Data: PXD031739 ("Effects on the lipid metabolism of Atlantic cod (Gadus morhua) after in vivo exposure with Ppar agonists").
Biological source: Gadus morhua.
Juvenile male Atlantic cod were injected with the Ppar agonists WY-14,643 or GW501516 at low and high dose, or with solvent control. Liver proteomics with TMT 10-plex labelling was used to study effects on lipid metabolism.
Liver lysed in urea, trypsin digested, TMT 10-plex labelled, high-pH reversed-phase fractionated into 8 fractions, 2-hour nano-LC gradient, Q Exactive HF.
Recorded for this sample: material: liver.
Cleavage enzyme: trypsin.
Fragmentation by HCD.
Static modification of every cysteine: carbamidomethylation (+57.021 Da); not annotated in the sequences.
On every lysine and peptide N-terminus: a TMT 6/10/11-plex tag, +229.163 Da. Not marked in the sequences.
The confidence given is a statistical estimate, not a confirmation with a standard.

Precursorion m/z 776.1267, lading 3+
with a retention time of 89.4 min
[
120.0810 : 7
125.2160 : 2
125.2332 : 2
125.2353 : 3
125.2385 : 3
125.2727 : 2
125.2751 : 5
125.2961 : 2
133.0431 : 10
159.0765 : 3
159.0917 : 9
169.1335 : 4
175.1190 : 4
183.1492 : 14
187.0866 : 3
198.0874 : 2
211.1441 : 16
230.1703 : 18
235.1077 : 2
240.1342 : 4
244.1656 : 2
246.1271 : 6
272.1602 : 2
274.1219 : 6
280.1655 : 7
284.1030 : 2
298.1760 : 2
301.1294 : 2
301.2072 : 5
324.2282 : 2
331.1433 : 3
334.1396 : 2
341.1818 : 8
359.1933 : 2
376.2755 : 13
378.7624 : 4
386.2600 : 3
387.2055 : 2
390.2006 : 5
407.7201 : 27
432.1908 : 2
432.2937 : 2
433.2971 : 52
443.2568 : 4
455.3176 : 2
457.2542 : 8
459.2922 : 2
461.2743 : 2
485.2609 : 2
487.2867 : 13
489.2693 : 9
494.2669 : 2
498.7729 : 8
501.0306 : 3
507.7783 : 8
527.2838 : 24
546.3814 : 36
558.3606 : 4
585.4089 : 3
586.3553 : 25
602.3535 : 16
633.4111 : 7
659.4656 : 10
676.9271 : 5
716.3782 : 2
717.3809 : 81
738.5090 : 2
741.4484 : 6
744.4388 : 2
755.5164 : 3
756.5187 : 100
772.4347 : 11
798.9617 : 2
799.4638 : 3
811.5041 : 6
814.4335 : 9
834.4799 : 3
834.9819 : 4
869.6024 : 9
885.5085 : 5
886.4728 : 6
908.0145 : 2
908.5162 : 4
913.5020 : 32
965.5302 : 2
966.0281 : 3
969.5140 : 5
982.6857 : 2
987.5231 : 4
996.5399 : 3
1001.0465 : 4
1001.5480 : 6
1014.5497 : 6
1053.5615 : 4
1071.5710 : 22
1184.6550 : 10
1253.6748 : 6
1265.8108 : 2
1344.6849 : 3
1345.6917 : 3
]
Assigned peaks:
- y1, 376.2755
- y2, 433.2971
- y3, 546.3814
- y4, 659.4656
- y5, 756.5187
- y5^2, 378.7624
- y6, 869.6024
- y7, 982.6857
- b1, 390.2006
- b2, 489.2693
- b3, 602.3535
- b4, 717.3809
- b5, 814.4335
- b6, 913.5020
- b7, 1014.5497
- b8, 1071.5710
- b9, 1184.6550
- b10, 1344.6849
- b7-H2O, 996.5399
- b8-H2O, 1053.5615
- a2, 461.2743
- a6, 885.5085
- internal TG, 159.0765
- internal LP-CO, 183.1492
- internal LP, 211.1441
- internal LC-CO, 246.1271
- internal TGL, 272.1602
- internal LC, 274.1219
- internal PVT-H2O, 280.1655
- internal PVT, 298.1760
- internal LLP, 324.2282
- internal GLC, 331.1433
- internal LCL, 387.2055
- internal TGLC, 432.1908
- immonium C(cam), 133.0431
- whole tag, 230.1703
- b10 M+1, 1345.6917
Candidates, best first: {"CVIDPVTGLCLLPLIGK": "near certain"}
Modifications: only the fixed ones
Calculated mass: 2325.3570 Da
Intensity explained: 63%
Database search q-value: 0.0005
Protein: Epiplakin (A0A8C5CCK4)
Protein positions: 435-451
Species: Gadus morhua
Observed mass: 2325.358 Da
Further peaks fit a co-eluting peptide: AWVWNTLADFADESPKPELLAIR (4+, m/z 775.93): y1 175.1190, b2 487.2867, y5 585.4089, b3 586.3553, b4 772.4347, y7 811.5041, b5 886.4728, b6 987.5231, y9 1265.8108